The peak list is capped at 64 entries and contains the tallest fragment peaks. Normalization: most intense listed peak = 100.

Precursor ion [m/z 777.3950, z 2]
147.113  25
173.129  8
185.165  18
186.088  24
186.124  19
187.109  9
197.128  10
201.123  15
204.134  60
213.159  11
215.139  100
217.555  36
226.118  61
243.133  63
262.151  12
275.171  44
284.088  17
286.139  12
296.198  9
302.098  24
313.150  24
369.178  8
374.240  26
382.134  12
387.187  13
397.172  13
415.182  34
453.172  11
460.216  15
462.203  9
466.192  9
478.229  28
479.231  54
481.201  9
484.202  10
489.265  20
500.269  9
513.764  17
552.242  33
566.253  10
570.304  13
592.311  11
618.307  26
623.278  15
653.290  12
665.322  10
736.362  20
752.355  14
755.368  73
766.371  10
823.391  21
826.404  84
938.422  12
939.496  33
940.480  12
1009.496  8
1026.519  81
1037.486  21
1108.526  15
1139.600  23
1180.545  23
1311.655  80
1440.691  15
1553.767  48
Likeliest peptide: LEGDLSLAHEDVAGK
Probability: 99%
Calculated monoisotopic mass: 1552.7733 Da
Error: +1.4 ppm
Share of listed intensity explained: 63%
Bonds covered: 13 of 14
Precursor neutral mass: 1552.775 Da
Order not fixed by the main ion series: G3-D4
Matched peaks:
147.113: y_1
204.134: y_2
275.171: y_3
374.240: y_4
489.265: y_5
618.307: y_6
755.368: y_7
826.404: y_8
939.496: y_9
1026.519: y_10
513.764: y_10^2+
1139.600: y_11
570.304: y_11^2+
1311.655: y_13
1440.691: y_14
243.133: b_2
415.182: b_4
1180.545: b_11
186.124: y_2-18
187.109: y_2-17
369.178: y_7-18^2+
1009.496: y_10-17
397.172: b_4-18
215.139: a_2
387.187: a_4
173.129: LS-28 internal
201.123: LS internal
284.088: EGD-18 internal
286.139: GDL internal
302.098: EGD internal
382.134: HED internal
453.172: AHED internal
481.201: HEDV internal

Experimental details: Sample: Homo sapiens. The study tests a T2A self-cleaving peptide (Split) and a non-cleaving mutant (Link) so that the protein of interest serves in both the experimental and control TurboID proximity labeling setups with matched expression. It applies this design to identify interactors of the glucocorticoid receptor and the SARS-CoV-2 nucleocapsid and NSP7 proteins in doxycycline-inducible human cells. Protease: trypsin. MS/MS acquired on Q Exactive HF. The peak lists were processed by MaxQuant, which moves fragments of known charge to their 1+ m/z.